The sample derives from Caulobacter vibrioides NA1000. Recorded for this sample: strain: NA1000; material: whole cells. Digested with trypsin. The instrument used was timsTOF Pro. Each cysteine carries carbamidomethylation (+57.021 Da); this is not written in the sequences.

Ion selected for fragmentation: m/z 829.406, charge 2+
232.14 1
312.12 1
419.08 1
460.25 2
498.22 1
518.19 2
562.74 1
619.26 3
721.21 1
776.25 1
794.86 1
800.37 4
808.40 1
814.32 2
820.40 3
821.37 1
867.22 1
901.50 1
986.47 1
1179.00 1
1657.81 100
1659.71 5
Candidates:
1) KGQEGGSWRPDLDGR - about even
Marked peaks:
232.14 1 y2
312.12 1 ?
419.08 1 ?
460.25 2 y4
498.22 1 ?
518.19 2 ?
562.74 1 ?
619.26 3 ?
721.21 1 ?
776.25 1 ?
794.86 1 ?
800.37 4 ?
808.40 1 ?
814.32 2 ?
820.40 3 precursor-H2O^2
821.37 1 ?
867.22 1 ?
901.50 1 ?
986.47 1 b9
1179.00 1 ?
1657.81 100 precursor
1659.71 5 ?